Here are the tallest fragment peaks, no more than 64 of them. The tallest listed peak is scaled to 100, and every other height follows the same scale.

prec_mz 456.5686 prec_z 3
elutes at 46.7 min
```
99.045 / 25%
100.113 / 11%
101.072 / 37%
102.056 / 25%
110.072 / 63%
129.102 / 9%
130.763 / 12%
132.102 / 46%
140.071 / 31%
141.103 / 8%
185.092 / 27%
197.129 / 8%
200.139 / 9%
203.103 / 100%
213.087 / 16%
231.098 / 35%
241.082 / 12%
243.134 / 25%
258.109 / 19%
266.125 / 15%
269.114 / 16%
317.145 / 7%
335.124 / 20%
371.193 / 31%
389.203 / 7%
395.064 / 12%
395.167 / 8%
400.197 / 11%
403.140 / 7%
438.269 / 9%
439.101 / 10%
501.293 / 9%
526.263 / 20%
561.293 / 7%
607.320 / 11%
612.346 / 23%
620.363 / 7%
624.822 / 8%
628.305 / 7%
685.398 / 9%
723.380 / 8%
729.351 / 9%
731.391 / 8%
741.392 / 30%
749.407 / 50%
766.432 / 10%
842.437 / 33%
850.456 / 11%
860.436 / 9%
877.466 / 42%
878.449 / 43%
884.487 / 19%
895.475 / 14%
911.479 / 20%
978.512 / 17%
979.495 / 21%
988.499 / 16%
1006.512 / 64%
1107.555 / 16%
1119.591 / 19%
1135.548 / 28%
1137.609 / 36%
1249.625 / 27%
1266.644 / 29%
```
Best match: TEENRVLHQEL (confidence 99%)
Molecular formula: C57H94N18O21
Monoisotopic mass: 1366.6841 Da
Cleavages seen: 7 of 10
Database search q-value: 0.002
Species: Homo sapiens
Order taken from the database: E3-V6
Explained peaks:
- 203.10: a2
- 110.07: imm. H
- 132.10: y1
- 101.07: imm. Q
- 1137.61: y9
- 231.10: b2
- 842.44: b7
- 371.19: y3-18
- 1266.64: y10
- 1249.63: y10-17
- 243.13: y2-18
- 102.06: imm. E
- 979.50: b8
- 526.26: y4
- 258.11: int QE
- 1119.59: y9-18
- 1107.56: b9
- 213.09: b2-18
- 266.13: int HQ
- 400.20: int ENR
- 729.35: b6
- 624.82: y10-18^2+
- 395.17: int HQE
- 389.20: y3

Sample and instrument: Source species: Homo sapiens. Digestion protocol: none (no protease). Note that the instrument was Q Exactive HF.